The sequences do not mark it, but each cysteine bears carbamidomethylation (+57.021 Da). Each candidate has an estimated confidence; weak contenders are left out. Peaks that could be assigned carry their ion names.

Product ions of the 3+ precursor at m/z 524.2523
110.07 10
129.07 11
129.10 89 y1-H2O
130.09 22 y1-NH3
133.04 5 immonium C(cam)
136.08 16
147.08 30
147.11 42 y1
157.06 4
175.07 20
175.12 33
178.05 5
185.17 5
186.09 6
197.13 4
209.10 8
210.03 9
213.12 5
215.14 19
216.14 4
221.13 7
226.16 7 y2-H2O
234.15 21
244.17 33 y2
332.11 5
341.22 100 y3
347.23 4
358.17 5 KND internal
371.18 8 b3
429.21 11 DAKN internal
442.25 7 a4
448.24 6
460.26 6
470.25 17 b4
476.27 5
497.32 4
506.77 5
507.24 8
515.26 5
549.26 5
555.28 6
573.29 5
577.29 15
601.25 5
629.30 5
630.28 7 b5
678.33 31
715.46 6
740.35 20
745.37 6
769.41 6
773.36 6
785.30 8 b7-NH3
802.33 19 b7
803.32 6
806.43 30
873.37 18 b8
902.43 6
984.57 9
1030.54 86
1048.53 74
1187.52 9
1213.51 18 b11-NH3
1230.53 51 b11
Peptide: (+43.01)-RGNVCGDAKNDPPK
Confidence: more likely than not, 75%
Measured neutral mass: 1569.735 Da

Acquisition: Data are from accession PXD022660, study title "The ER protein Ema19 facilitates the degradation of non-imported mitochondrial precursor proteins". The study covers Chlamydomonas reinhardtii and Saccharomyces cerevisiae. Sample conditions: material: cell lysate; medium: full medium with 2% glucose; extract: GFP-Trap co-immunoprecipitation, on-bead tryptic digest. The proteins underwent trypsin digestion. Which instrument? Q Exactive HF. Peaks come from MaxQuant's processed lists, in which most multiply charged fragments are given as 1+.